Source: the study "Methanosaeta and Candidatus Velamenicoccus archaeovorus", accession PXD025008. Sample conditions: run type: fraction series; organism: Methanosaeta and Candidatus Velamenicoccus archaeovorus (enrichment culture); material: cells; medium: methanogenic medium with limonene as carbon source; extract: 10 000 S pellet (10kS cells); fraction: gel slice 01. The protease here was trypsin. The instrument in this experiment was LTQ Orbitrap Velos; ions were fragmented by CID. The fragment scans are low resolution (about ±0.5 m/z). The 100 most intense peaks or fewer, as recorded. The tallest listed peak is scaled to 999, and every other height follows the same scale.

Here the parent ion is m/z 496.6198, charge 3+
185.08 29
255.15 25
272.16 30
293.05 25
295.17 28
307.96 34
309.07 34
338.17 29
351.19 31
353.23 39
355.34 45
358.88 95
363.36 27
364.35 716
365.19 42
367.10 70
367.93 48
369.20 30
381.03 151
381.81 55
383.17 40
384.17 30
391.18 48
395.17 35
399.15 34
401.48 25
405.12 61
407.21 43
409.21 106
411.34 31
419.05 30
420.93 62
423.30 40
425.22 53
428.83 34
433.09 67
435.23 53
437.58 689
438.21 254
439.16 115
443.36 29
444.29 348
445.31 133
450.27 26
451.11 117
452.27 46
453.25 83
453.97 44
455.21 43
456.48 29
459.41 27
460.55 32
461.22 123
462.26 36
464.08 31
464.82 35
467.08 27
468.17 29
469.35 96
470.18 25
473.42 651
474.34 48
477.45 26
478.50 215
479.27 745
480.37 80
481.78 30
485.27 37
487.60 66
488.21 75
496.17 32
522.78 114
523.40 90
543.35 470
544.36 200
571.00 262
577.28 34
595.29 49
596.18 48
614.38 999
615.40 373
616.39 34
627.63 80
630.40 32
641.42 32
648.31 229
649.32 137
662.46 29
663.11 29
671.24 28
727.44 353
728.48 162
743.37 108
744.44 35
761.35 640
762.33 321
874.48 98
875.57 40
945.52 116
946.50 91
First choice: FSAVGDAILAVPSLK (99%)
PTMs: none | Theoretical neutral mass: 1486.8395 Da | Precursor mass error: -1.3 ppm | Matched intensity: 59% | Precursor neutral mass: 1486.838 Da
Annotated peaks:
444.29  y4+
543.35  y5+
614.38  y6+
727.44  y7+
364.35  y7++
405.12  b4+
577.28  b6+
648.31  b7+
761.35  b8+
381.03  b8++
874.48  b9+
437.58  b9++
945.52  b10+
473.42  b10++
522.78  b11++
743.37  b8-H2O+
445.31  y4+ iso1
544.36  y5+ iso1
615.40  y6+ iso1
728.48  y7+ iso1
744.44  b8-H2O+ iso1
762.33  b8+ iso1
875.57  b9+ iso1